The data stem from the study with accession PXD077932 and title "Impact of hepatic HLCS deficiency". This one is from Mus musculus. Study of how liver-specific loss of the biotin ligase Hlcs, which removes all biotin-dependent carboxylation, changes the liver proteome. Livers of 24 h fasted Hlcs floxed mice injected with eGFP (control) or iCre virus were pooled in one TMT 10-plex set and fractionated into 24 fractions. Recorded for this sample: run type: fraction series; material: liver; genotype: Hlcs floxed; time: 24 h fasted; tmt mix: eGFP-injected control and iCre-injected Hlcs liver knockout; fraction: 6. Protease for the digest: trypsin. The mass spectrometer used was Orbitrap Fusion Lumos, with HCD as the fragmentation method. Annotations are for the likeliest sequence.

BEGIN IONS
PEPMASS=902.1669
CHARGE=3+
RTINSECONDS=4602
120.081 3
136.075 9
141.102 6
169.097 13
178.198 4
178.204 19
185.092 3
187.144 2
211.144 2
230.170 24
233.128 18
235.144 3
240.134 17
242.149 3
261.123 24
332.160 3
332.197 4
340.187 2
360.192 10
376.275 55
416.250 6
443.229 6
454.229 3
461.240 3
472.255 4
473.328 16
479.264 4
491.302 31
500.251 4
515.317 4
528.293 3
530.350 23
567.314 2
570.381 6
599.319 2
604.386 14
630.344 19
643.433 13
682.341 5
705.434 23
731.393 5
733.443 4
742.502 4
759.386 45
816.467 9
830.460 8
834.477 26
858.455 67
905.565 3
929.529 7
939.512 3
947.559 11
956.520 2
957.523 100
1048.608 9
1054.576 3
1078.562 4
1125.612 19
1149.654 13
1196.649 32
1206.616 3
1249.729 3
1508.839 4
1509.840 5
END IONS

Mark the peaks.
136.075 = Imm-Y | 141.102 = PA-CO internal | 169.097 = PA internal | 230.170 = intact tag | 233.128 = PY-CO internal | 240.134 = PAA internal | 261.123 = PY internal | 332.160 = APY internal | 360.192 = PYV internal | 376.275 = y1+ | 416.250 = b1+ | 461.240 = PYVT internal | 491.302 = y2+ | 500.251 = PAAPY internal | 515.317 = b2+ | 599.319 = PAAPYV internal | 604.386 = y3+ | 630.344 = b3+ | 705.434 = y4+ | 731.393 = a4+ | 759.386 = b4+ | 816.467 = y5-H2O+ | 830.460 = a5+ | 834.477 = y5+ | 858.455 = b5+ | 929.529 = a6+ | 939.512 = b6-H2O+ | 947.559 = y6+ | 957.523 = b6+ | 1048.608 = y7+ | 1054.576 = b7+ | 1125.612 = b8+ | 1149.654 = y8+ | 1196.649 = b9+ | 1508.839 = y11+ | 1509.840 = y11+ isotope

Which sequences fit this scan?
(tmt)-WVDEVVPAAPYVTTLETLDK(tmt) (prob. 99%)